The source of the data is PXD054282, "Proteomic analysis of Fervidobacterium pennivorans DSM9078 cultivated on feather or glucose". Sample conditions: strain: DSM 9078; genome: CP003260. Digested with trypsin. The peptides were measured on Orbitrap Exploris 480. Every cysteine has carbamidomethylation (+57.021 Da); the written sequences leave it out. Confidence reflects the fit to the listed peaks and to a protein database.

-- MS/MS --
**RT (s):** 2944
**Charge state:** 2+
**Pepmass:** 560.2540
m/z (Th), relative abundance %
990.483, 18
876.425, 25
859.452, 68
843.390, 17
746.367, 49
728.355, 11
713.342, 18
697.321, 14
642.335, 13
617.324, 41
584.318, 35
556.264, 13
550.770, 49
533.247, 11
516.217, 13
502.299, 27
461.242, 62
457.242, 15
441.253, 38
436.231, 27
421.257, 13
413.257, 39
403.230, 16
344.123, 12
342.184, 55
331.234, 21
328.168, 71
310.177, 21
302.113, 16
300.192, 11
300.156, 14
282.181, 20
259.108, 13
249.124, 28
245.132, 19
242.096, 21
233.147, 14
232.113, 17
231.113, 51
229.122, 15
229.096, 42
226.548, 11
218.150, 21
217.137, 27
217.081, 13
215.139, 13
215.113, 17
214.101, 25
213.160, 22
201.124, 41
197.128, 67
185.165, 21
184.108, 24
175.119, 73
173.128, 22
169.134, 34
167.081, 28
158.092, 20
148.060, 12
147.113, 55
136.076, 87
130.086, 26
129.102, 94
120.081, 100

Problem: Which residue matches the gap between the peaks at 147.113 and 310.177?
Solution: The peaks are 163.064 apart, matching tyrosine (Y) with residue mass 163.063.

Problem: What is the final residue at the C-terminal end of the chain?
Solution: K = lysine.

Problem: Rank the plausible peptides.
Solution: EFEQEFYK (98%)

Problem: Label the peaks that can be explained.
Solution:
120.081: imm(F)
129.102: y1-H2O
130.086: y1-NH3
136.076: imm(Y)
147.113: y1
249.124: a2
259.108: b2-H2O
310.177: y2
457.242: y3
516.217: b4-H2O
697.321: y5-NH3
843.390: y6

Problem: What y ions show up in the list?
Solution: y1, y2, y3 and y6.

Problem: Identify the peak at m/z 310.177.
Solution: m/z 310.177 is identified as y2, representing the last 2 residues (YK), charge 1+.

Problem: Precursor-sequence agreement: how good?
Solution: Calculation gives m/z 560.2533, hence an error of +1.3 ppm.